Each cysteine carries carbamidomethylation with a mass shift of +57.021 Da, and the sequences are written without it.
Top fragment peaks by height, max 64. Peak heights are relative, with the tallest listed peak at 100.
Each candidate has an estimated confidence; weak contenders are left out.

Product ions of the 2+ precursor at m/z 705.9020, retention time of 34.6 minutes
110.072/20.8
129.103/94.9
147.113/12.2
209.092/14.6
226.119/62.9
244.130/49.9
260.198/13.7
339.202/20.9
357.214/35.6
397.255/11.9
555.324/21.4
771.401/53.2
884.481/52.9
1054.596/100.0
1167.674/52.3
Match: DKLGLITDGTHIK (prob. 0.99)
Modifications: none
Elemental formula: C62H107N17O20
Calculated mass: 1409.7878 Da
Error: +1.1 ppm
Matched intensity: 98%
Backbone bonds with an ion: 8 of 12
Precursor neutral mass: 1409.789 Da
Order taken from the database: D1-K2, G4-L5, T7-D8, G9-T10
Peak labels:
m/z 147.113: y1
m/z 260.198: y2
m/z 397.255: y3
m/z 555.324: y5
m/z 771.401: y7
m/z 884.481: y8
m/z 1054.596: y10
m/z 1167.674: y11
m/z 244.130: b2
m/z 357.214: b3
m/z 129.103: y1-H2O
m/z 226.119: b2-H2O
m/z 339.202: b3-H2O
m/z 110.072: imm. H

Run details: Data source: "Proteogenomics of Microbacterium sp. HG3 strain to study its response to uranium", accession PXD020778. The sample was sourced from Microbacterium sp. Sample conditions: strain: HG3. Digestion protease: trypsin. Mass spectrometer used: Q Exactive HF.